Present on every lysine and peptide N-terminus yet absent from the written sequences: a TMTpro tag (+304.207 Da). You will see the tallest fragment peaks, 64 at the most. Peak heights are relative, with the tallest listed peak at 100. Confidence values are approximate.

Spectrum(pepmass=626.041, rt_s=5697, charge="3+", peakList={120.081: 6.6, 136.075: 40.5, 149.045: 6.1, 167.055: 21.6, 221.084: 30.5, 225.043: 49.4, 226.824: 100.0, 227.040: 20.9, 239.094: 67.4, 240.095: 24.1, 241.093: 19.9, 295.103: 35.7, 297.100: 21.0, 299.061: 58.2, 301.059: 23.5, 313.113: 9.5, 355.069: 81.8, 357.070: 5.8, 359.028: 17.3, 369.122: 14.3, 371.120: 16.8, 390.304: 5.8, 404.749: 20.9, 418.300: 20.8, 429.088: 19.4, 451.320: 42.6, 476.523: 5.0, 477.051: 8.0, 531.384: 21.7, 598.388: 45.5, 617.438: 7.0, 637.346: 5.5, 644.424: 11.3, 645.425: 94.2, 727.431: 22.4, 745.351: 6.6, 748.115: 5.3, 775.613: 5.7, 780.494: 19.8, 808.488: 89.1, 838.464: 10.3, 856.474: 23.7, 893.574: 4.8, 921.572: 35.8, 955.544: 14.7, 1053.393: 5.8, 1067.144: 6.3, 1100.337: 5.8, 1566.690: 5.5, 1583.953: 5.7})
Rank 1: LINYLVEEFK
Assignment confidence: near certain
Chemical formula: C77[13C]14H144N14[15N]4O23
Calculated monoisotopic mass: 1875.1003 Da
Share of listed intensity explained: 40%
Bonds covered: 9 of 9
Residues the ladder does not order: none
Matched peaks: 451.320: y1, 598.388: y2, 727.431: y3, 856.474: y4, 955.544: y5, 418.300: b1, 531.384: b2, 645.425: b3, 808.488: b4, 921.572: b5, 838.464: y4-H2O, 390.304: a1, 780.494: a4, 893.574: a5, 120.081: imm F, 136.075: imm Y

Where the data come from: Digestion was done with trypsin. These spectra were measured on Orbitrap Fusion Lumos.